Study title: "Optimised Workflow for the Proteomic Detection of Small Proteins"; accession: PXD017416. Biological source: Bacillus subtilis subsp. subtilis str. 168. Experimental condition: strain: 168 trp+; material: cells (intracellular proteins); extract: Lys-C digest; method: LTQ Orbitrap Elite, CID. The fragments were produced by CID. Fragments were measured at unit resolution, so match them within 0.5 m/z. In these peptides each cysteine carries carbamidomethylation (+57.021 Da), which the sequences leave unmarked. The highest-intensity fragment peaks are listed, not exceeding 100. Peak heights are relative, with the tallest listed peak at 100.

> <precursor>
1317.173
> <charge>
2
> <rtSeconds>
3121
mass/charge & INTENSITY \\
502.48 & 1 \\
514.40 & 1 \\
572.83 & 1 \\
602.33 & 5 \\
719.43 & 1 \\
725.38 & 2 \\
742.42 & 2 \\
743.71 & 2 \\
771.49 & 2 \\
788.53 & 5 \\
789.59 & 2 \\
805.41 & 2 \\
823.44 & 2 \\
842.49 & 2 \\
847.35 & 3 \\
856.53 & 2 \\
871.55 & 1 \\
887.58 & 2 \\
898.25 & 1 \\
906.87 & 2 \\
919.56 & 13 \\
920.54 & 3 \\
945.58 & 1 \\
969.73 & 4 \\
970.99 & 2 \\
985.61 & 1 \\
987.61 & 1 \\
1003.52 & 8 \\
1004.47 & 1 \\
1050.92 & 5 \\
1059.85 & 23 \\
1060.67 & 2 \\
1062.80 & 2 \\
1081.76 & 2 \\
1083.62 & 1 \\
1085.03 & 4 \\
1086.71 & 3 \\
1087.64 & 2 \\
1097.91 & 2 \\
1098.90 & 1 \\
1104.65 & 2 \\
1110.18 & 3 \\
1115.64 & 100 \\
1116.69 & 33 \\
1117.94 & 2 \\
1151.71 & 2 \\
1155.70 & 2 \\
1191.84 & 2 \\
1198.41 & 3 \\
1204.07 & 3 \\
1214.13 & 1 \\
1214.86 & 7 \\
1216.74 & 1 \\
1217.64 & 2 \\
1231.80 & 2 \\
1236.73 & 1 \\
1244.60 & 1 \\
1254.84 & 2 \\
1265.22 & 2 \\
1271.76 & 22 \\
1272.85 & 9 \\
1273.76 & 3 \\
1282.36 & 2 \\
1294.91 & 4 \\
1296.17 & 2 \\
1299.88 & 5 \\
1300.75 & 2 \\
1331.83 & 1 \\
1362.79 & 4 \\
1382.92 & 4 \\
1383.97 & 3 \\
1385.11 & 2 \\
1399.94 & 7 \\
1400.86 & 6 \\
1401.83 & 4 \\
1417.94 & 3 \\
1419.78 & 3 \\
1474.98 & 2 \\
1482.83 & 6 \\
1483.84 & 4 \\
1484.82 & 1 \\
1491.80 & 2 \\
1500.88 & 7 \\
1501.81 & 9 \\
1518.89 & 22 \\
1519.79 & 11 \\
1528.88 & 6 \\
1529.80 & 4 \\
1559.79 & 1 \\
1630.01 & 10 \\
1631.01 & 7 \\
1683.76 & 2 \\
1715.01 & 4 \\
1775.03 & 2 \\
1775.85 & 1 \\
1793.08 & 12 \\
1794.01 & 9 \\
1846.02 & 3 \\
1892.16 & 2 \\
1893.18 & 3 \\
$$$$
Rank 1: LDVSTPEVYTEQGVPVMADGTAIIK
Posterior probability: 99%
Other candidates: none close
Formula: C116H189N27O40S; Matched intensity: 71%; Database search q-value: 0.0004; Source protein: Flotillin-like protein FloT (floT, O32076); Location: 84-108; Measured neutral mass: 2632.331 Da; Order not shown by the fragments: L1-S4, P6-E7, P15-V16, A18-D19, G20-K25
Fragment annotation: {"y_6": 602.33, "b_7": 742.42, "y_8": 788.53, "y_8 M+1": 789.59, "y_9": 919.56, "y_9 M+1": 920.54, "y_20++": 1059.85, "y_21++": 1110.18, "y_11": 1115.64, "y_11 M+1": 1116.69, "y_12": 1214.86, "y_13": 1271.76, "y_13 M+1": 1272.85, "b_12": 1362.79, "y_14-NH3": 1382.92, "y_14-NH3 M+1": 1383.97, "y_14": 1399.94, "y_14 M+1": 1400.86, "b_13": 1419.78, "b_14-H2O": 1500.88, "b_14-NH3": 1501.81, "b_14": 1518.89, "b_14 M+1": 1519.79, "y_15": 1528.88, "y_15 M+1": 1529.80, "y_16": 1630.01, "y_16 M+1": 1631.01, "b_16": 1715.01, "y_17-H2O": 1775.03, "y_17-H2O M+1": 1775.85, "y_17": 1793.08, "y_17 M+1": 1794.01, "b_17": 1846.02}